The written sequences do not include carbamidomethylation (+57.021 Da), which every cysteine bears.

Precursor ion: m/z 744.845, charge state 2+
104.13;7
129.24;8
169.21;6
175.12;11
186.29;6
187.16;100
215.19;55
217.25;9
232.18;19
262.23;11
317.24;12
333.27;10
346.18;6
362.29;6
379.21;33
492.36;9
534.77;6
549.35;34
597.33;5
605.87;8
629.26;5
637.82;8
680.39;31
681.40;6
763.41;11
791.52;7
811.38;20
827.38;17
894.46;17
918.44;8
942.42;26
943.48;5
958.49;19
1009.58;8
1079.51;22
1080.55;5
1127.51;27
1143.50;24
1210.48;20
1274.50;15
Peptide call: TLMGQM(ox)MMGIFGR
Confidence: low
Also possible: TLMGQMM(ox)MGIFGR - low; TLM(ox)GQMMMGIFGR - very low
Localization is not certain.
Precursor neutral mass: 1487.675 Da
Peaks accounted for under the best match: imm. M = 104.13, y1 = 175.12, a2 = 187.16, b2 = 215.19, y2 = 232.18, b3 = 346.18, y3-NH3 = 362.29, y3 = 379.21, y4 = 492.36, y5 = 549.35, y11^2+ = 637.82, y6 = 680.39, y6 13C = 681.40, b7-H2O = 791.52, y7 = 811.38, y8 = 958.49, y10 = 1143.50, y11 = 1274.50

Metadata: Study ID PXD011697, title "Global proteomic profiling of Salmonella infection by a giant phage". Biological source: Salmonella phage SPN3US. Conditions of this sample: material: cells; medium: M9CA medium with glucose. The protein sample was treated with trypsin for digestion. For these measurements the instrument was Orbitrap Fusion Lumos. Low-resolution MS/MS; allow 0.5 m/z on fragment masses.